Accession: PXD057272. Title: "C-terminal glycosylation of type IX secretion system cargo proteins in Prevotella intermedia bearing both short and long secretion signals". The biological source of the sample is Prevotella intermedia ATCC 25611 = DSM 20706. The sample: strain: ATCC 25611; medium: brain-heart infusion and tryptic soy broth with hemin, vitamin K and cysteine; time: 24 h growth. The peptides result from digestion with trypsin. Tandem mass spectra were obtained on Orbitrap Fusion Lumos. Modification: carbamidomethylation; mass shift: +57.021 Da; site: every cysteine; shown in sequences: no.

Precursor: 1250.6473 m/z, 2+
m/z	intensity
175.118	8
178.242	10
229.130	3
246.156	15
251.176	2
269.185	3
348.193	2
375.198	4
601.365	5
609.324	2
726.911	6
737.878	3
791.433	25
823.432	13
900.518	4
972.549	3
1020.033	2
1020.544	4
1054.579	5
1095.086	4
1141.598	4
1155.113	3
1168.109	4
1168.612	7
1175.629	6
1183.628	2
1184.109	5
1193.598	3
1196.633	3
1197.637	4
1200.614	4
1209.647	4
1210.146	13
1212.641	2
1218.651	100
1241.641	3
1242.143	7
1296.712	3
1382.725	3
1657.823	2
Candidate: [Acetyl]-LLEQTLDERLEM[Oxidation]AGIEIIEAR
Probability correct: 0.35
Close rivals: something else, probability 0.65
Peak labels: {"y(1)": 175.118, "y(2)-NH3": 229.130, "y(2)": 246.156, "b(2)-H2O": 251.176, "b(2)": 269.185, "y(3)": 375.198, "y(5)": 601.365, "b(5)-H2O": 609.324, "y(14)-CH4SO(2+)": 791.433, "y(14)(2+)": 823.432, "y(8)": 900.518, "y(11)-CH4SO": 1183.628, "p-CH4SO(2+)": 1218.651, "p-H2O(2+)": 1241.641, "p-NH3(2+)": 1242.143, "y(12)-CH4SO": 1296.712, "b(11)": 1382.725, "b(14)": 1657.823}